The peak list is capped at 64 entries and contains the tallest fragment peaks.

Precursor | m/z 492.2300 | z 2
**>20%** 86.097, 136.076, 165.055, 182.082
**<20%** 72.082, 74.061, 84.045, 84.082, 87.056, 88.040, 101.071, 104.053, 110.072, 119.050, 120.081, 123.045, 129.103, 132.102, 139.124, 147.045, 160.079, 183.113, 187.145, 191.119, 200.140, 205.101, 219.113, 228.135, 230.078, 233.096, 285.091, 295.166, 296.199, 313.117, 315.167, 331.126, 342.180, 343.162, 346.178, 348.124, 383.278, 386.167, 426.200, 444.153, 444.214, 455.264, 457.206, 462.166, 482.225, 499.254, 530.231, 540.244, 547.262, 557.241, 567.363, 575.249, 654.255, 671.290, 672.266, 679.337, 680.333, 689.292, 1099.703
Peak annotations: 182.082 is y_1, 295.166 is y_2, 233.096 is b_2, 348.124 is b_3, 462.166 is b_5, 575.249 is b_6, 689.292 is b_7, 444.153 is b_5-H2O, 557.241 is b_6-H2O, 671.290 is b_7-H2O, 672.266 is b_7-NH3, 205.101 is a_2, 200.140 is int. LN-CO, 228.135 is int. LN, 230.078 is int. DGG, 331.126 is int. TDGG, 342.180 is int. GGLN, 343.162 is int. DGGL, 74.061 is immonium T, 86.097 is immonium L/I, 87.056 is immonium N, 88.040 is immonium D, 104.053 is immonium M, 136.076 is immonium Y
Ranked matches:
1. MTDGGLNLY [very strong, 99%]
Mods: none
Precursor mass error: +2.5 ppm
Explained intensity: 69%
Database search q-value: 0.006
Source protein: Neuron navigator 3 (NAV3, Q8IVL0)
Measured neutral mass: 982.445 Da
Order not shown by the fragments: M1-T2

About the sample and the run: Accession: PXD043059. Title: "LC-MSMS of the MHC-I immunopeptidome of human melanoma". This sample is of Homo sapiens origin. The sample: extract: MHC class I immunoprecipitated peptides. The peptides were not produced by a protease digestion step. The experiment used orbitrap as its mass spectrometer.